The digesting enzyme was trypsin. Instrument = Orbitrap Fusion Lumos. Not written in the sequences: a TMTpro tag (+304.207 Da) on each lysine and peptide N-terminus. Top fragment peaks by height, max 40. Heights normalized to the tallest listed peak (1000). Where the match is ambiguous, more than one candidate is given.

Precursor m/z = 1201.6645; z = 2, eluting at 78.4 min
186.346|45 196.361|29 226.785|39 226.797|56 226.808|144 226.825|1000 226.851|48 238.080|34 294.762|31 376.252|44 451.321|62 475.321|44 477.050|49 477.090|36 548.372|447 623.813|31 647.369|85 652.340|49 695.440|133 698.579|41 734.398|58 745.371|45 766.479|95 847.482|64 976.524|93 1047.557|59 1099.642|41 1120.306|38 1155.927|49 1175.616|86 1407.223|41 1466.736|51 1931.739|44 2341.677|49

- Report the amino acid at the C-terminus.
  It is lysine (K).

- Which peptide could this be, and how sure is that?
  AVGDSLEAQQYGIAFPK
Certainty: 0.99

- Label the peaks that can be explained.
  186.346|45 [unassigned] 196.361|29 [unassigned] 226.785|39 [unassigned] 226.797|56 [unassigned] 226.808|144 [unassigned] 226.825|1000 [unassigned] 226.851|48 [unassigned] 238.080|34 [unassigned] 294.762|31 [unassigned] 376.252|44 [b1] 451.321|62 [y1] 475.321|44 [b2] 477.050|49 [unassigned] 477.090|36 [unassigned] 548.372|447 [y2] 623.813|31 [unassigned] 647.369|85 [b4] 652.340|49 [unassigned] 695.440|133 [y3] 698.579|41 [unassigned] 734.398|58 [b5] 745.371|45 [unassigned] 766.479|95 [y4] 847.482|64 [b6] 976.524|93 [b7] 1047.557|59 [b8] 1099.642|41 [y7] 1120.306|38 [unassigned] 1155.927|49 [unassigned] 1175.616|86 [b9] 1407.223|41 [unassigned] 1466.736|51 [b11] 1931.739|44 [unassigned] 2341.677|49 [unassigned]

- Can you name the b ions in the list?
  b1, b2, b4, b5, b6, b7, b8, b9 and b11.

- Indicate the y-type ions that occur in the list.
  y1, y2, y3, y4 and y7.